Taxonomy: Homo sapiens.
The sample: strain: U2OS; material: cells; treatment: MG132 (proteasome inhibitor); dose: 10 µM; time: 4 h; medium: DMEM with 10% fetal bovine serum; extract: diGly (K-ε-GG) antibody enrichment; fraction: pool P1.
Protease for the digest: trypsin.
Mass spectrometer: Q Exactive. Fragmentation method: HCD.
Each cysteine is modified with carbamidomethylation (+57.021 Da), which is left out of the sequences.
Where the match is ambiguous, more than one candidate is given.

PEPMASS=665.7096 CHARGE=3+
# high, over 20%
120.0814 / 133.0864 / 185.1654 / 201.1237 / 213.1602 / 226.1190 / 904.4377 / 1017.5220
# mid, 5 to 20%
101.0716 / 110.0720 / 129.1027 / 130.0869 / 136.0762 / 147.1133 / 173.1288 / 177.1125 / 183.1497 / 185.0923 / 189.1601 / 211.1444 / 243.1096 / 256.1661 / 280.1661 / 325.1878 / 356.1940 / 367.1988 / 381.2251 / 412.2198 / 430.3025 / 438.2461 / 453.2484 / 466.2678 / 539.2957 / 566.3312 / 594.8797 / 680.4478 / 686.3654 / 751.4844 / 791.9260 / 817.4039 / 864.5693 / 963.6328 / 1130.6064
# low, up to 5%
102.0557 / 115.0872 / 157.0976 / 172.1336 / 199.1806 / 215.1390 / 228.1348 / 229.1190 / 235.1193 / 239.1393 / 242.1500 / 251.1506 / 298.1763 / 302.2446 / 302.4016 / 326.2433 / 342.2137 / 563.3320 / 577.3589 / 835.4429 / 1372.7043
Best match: LVISPLNQLLSMFTGPHK (confidence 0.99)
Mods: none | Chemical formula: C92H151N23O24S | Theoretical neutral mass: 1994.1023 Da | Mass error: +2.3 ppm | Intensity explained: 71% | Cleavages seen: 13 of 17 | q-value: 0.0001 | Organism: Homo sapiens
Annotation: Imm-Q at 101.0716; Imm-H at 110.0720; Imm-F at 120.0814; y1-H2O at 129.1027; y1-NH3 at 130.0869; y1 at 147.1133; internal SP-CO at 157.0976; internal IS-CO at 173.1288; internal PL-CO at 183.1497; internal SP at 185.0923; a2 at 185.1654; internal IS at 201.1237; internal PL at 211.1444; b2 at 213.1602; internal LN at 228.1348; internal PH at 235.1193; internal QL at 242.1500; internal NQ at 243.1096; internal ISP-H2O at 280.1661; internal ISP at 298.1763; internal PLN at 325.1878; b3 at 326.2433; internal LNQ at 356.1940; y3 at 381.2251; internal SPLN at 412.2198; y4 at 438.2461; internal PLNQ at 453.2484; y5 at 539.2957; internal PLNQL at 566.3312; y6 at 686.3654; y14++ at 791.9260; y7 at 817.4039; y15++ at 835.4429; y8 at 904.4377; y9 at 1017.5220; y10 at 1130.6064; y12 at 1372.7043